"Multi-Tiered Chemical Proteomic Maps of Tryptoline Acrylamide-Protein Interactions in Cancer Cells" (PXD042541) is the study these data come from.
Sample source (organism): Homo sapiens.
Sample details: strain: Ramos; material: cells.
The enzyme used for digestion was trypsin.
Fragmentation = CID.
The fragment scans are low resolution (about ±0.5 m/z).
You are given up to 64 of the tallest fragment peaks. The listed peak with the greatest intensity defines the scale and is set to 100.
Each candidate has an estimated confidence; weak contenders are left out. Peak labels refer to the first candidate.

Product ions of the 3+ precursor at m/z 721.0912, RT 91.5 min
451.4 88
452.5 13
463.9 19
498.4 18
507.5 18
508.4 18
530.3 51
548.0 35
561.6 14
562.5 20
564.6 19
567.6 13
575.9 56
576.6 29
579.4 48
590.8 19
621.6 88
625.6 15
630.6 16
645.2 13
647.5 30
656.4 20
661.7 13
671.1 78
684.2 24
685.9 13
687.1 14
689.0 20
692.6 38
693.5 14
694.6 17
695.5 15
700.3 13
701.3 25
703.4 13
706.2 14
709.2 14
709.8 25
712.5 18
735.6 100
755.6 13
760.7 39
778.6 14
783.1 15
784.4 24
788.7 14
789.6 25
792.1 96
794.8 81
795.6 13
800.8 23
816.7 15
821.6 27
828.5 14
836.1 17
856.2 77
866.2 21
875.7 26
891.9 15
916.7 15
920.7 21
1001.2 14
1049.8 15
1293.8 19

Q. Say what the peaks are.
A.
- y(1), 451.4
- y(2), 579.4
- y(3), 692.6
- y(4), 821.6
- y(5), 920.7
- y(6), 1049.8
- y(9)²⁺, 687.1
- y(12)²⁺, 836.1
- b(5), 789.6
- b(6)²⁺, 463.9
- b(7)²⁺, 507.5
- b(9)²⁺, 621.6
- b(10)²⁺, 671.1
- b(11)²⁺, 735.6
- b(12)²⁺, 792.1
- b(13)²⁺, 856.2
- b(7)-H2O²⁺, 498.4
- b(8)-H2O²⁺, 548.0
- b(12)-H2O²⁺, 783.1
- y(1) isotope, 452.5
- y(3) isotope, 693.5

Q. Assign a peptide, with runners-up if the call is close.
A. (tmtpro)-VSNALHSVEVELQK(tmtpro) [high]

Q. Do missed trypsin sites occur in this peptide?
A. None.

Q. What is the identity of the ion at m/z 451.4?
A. m/z 451.4 is identified as y(1), representing the last residue (K), charge 1+.

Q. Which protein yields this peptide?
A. Diacylglycerol kinase eta (DGKH, Q86XP1), residues 1081 to 1094.